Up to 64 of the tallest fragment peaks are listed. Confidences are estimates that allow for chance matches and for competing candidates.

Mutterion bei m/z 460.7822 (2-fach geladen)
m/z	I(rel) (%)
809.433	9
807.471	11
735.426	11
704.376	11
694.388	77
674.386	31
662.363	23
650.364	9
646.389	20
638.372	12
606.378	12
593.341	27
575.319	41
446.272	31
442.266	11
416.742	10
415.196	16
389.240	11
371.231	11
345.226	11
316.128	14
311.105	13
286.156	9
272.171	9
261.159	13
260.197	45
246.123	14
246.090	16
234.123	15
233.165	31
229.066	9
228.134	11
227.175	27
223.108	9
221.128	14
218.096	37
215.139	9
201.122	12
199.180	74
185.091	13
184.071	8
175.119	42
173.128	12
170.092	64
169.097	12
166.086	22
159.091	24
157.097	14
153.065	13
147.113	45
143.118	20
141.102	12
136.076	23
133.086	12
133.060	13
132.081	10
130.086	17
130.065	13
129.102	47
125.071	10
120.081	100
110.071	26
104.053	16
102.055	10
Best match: LLTFATVR
P(correct): 99%
Modifications: none; Chemical formula: C43H73N11O11; Calculated monoisotopic mass: 919.5491 Da; Matched intensity: 28%; Backbone bonds with an ion: 5 of 7; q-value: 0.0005; Measured neutral mass: 919.550 Da; Residues whose order the peaks leave open: A5-V7
Fragment matches: 120.081: F immonium, 175.119: y1, 199.180: a2, 227.175: b2, 446.272: y4, 593.341: y5, 694.388: y6, 807.471: y7

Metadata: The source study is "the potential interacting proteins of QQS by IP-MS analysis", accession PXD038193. Sample source (organism): Arabidopsis thaliana. Sample conditions: material: anthers; time: flower stage 12-15; genotype: wild type; extract: anti-FLAG immunoprecipitation. Digest: trypsin. Instrument used: LTQ. Fragmentation used: HCD.